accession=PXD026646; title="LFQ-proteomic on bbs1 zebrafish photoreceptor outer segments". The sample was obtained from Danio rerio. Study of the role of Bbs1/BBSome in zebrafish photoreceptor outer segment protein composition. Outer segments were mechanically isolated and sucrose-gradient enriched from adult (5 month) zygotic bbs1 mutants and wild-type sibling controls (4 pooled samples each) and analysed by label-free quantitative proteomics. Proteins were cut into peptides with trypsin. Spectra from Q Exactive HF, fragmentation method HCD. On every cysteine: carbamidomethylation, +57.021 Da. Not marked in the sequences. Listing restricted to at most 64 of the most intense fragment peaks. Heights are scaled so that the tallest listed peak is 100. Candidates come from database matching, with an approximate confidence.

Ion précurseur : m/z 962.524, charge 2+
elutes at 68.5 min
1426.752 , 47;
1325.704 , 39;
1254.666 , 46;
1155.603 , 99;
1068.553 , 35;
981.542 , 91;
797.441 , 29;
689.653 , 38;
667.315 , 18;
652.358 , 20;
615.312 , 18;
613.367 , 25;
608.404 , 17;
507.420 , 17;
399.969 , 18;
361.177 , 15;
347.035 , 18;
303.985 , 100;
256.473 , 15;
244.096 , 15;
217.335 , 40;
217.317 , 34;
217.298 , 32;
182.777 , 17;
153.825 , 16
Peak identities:
| m/z | ion |
|---|---|
| 613.367 | y6+ |
| 797.441 | y8+ +PS |
| 981.542 | y10+ +PS |
| 1068.553 | y11+ +S |
| 1155.603 | y12+ +S |
| 1254.666 | y13+ +V |
| 1325.704 | y14+ +A |
| 1426.752 | y15+ +T |
| 652.358 | b7-H2O+ |
Leading candidate: VLDGLTAVSSPSPSPQLGAK
Reliability: 0.90
Formula: C84H142N22O29 | Calculated monoisotopic mass: 1923.0313 Da | Bonds covered: 8 of 19 | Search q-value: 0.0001 | Protein match: Syntaxin-binding protein 5-like (stxbp5a, A0A8M3AKV9) | Taxon: Danio rerio | Residues whose order the peaks leave open: V1-L5, P11-S12, P13-S14, P15-K20